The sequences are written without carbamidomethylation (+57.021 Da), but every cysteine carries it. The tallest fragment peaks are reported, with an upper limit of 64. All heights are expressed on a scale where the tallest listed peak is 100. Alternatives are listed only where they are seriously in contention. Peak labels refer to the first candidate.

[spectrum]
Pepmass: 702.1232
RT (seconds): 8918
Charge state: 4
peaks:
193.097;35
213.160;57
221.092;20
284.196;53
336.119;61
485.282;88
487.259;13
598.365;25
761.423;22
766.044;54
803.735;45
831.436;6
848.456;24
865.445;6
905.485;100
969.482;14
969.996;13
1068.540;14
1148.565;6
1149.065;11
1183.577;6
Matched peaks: 487.26 (y5); 831.44 (y8 +KTD); 969.48 (y19^2); 1148.57 (y23^2); 766.04 (y23^3); 803.74 (y24^3 +L); 213.16 (b2 +VL); 284.20 (b3 +A); 865.45 (b18-H2O^2); 1149.07 (y23^2 M+1)
Peptide call: VLALLGDSVTTDHISPAGNIKTDSPAGR
Reliability: 0.90
Error: -1.1 ppm
Matched intensity: 39%
Bond coverage: 7 of 27
Protein: Aconitate hydratase (acnA-I, Q88L24)
Taxon: Pseudomonas putida
Measured neutral mass: 2804.464 Da
Order not fixed by the main ion series: V1-L2, G6-V9, T10-I20, K21-D23, S24-R28

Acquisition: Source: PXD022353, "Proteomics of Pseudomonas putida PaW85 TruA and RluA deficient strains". Species of origin: Pseudomonas putida KT2440. Conditions of this sample: strain: PaW85 (KT2440 isogenic); material: whole cells; genotype: wild type; medium: M9 glucose + casamino acids; time: mid-log phase. The digest was prepared with trypsin. Spectra from LTQ Orbitrap XL.